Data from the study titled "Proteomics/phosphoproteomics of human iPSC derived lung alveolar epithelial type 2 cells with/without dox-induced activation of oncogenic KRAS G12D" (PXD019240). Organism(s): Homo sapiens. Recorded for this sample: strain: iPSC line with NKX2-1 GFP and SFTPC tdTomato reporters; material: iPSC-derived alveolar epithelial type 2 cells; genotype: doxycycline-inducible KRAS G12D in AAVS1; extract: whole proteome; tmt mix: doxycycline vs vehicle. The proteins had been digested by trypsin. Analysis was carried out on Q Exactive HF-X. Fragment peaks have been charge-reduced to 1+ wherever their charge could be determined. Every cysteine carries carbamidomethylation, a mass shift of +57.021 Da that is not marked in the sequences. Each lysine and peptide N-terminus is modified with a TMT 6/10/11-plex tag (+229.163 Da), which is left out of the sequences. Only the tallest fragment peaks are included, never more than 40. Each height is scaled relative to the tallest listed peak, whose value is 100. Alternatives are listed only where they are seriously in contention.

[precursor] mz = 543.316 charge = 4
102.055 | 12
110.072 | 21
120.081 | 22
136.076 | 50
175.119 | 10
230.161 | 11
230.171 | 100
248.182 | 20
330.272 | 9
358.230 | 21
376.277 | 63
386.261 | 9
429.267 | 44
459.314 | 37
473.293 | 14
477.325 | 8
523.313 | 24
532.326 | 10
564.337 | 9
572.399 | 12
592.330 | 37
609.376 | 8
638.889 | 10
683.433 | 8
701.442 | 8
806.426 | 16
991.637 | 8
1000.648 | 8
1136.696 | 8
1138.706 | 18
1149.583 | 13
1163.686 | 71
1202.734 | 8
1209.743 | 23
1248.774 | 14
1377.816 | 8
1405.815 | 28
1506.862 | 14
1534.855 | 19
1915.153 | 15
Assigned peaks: 102.055 [imm. E], 136.076 [imm. Y], 230.171 [cleaved tag], 358.230 [b1], 376.277 [y1], 429.267 [b2], 459.314 [y2-CH4SO], 473.293 [internal DK], 523.313 [y2], 564.337 [a3], 572.399 [y3-CH4SO], 592.330 [b3], 638.889 [b7++], 701.442 [y4-CH4SO], 806.426 [b5], 1163.686 [b6], 1377.816 [a8], 1405.815 [b8], 1506.862 [a9], 1534.855 [b9]
Proposed sequence: QAYVDKLEELM(ox)K
Probability correct: 99%
Next best: none
PTMs: oxidation on M11
Calculated mass: 2169.2324 Da
Share of listed intensity explained: 70%
Cleavages seen: 10 of 11
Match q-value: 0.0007
Source protein: Heat shock protein 105 kDa (HSPH1, Q92598)
Location: 686-697
Measured neutral mass: 2169.235 Da
Stretches of unproven order: V4-D5